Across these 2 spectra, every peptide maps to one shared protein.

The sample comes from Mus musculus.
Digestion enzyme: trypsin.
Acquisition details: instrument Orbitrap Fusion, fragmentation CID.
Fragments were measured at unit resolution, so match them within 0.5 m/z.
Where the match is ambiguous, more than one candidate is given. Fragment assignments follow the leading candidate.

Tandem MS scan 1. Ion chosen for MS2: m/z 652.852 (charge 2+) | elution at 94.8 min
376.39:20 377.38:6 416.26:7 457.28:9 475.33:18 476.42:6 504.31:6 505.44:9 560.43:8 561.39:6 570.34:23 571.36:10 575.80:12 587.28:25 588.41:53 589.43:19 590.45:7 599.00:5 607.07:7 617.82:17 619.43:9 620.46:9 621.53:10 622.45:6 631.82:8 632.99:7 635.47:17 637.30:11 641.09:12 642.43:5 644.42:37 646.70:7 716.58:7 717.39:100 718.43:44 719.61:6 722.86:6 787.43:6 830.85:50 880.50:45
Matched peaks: 376.39 y1 +K(+229.16), 505.44 y2 +E, 620.46 y3 +D, 717.39 y4 +P, 475.33 b4, 588.41 b5 +I, 457.28 b4-H2O, 570.34 b5-H2O, 560.43 a5, 377.38 y1 M+1, 476.42 b4 M+1, 571.36 b5-H2O M+1, 589.43 b5 M+1, 718.43 y4 M+1
Potential peptides:
1. ETMIIPDEK(+229.16) [very high, 99%]

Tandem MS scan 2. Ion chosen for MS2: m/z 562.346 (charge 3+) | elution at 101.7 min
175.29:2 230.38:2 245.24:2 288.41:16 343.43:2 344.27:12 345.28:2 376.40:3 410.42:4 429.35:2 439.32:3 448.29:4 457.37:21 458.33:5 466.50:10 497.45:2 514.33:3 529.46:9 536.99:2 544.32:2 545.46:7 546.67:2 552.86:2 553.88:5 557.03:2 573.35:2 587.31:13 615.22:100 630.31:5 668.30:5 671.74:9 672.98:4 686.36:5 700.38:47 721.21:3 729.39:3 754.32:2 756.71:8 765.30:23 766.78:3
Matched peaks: 376.40 y1 +K(+229.16), 466.50 y4++ +PTK(+229.16), 615.22 y7++ +PSL, 671.74 y8++ +I, 721.21 y9++ +V, 245.24 b2 +DE, 344.27 b3 +V, 457.37 b4 +I, 754.32 b7 +PSL, 439.32 b4-H2O, 458.33 b4 M+1
Potential peptides:
1. DEVIPSLPTK(+229.16)K(+229.16) [very high, 99%]

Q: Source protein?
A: Mimecan (Ogn, Q62000).

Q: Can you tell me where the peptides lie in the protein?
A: ETMIIPDEK (61-69), DEVIPSLPTKK (76-86).

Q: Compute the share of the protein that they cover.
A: The peptides include 20 of the 298 residues of the protein (7%).